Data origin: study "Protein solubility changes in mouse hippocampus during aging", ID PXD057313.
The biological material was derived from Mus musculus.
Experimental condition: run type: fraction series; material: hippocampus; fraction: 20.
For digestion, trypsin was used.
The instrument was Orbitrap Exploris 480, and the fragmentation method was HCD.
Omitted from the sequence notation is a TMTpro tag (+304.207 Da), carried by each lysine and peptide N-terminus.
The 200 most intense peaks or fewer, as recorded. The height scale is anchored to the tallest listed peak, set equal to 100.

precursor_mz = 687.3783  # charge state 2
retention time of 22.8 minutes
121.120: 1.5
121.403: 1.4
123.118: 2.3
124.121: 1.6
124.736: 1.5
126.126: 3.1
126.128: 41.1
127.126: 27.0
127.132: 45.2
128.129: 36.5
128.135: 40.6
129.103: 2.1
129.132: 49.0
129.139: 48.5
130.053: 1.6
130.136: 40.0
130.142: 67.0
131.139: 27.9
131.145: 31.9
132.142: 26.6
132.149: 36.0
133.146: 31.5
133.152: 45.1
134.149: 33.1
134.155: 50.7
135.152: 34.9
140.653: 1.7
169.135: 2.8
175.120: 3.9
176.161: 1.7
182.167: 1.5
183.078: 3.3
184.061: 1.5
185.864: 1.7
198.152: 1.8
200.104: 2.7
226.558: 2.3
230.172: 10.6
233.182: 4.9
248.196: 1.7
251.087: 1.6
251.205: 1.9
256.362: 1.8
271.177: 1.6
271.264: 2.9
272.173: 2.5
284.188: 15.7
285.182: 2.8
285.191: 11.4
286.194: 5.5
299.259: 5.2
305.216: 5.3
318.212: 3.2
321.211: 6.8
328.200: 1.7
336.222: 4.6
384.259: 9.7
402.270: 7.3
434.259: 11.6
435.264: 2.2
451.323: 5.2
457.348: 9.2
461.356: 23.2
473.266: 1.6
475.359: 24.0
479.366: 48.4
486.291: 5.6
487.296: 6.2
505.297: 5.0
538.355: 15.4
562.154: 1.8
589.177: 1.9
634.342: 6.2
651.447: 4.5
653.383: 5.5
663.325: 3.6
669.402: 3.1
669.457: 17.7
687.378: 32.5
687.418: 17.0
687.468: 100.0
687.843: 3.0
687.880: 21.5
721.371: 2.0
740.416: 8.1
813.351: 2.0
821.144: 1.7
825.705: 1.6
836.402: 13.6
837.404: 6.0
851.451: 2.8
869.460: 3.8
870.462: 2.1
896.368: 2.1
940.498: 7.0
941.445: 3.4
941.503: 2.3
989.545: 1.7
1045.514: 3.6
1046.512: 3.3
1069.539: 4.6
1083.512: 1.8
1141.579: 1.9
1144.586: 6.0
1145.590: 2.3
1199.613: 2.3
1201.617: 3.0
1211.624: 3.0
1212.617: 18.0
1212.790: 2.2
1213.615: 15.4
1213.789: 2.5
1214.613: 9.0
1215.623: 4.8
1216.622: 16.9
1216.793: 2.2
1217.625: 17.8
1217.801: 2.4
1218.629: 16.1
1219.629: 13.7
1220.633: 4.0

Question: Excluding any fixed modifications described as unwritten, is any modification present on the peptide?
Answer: No, there is none to report.

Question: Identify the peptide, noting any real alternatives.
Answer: EAESDSK
Estimated probability: 0.99

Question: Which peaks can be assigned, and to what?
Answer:
mz,ion
126.13,reporter
126.13,reporter
127.13,reporter
127.13,reporter
128.13,reporter
128.14,reporter
129.13,reporter
129.14,reporter
130.14,reporter
130.14,reporter
131.14,reporter
131.15,reporter
132.14,reporter
132.15,reporter
133.15,reporter
133.15,reporter
134.15,reporter
134.16,reporter
135.15,reporter
305.22,intact tag
434.26,b1
435.26,b1 iso1
451.32,y1
505.30,b2
538.36,y2
634.34,b3
653.38,y3
687.38,precursor++
721.37,b4
740.42,y4
836.40,b5
837.40,b5 iso1
851.45,y5-H2O
869.46,y5
870.46,y5 iso1
940.50,y6
941.50,y6 iso1

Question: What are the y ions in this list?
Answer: y1, y2, y3, y4, y5 and y6.

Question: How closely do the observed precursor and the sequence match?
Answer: The m/z calculates to 687.3738, so the error is +6.5 ppm.

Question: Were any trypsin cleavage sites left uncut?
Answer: None present.

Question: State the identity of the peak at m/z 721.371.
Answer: m/z 721.371 is b4: the first 4 residues (EAES), charge 1+.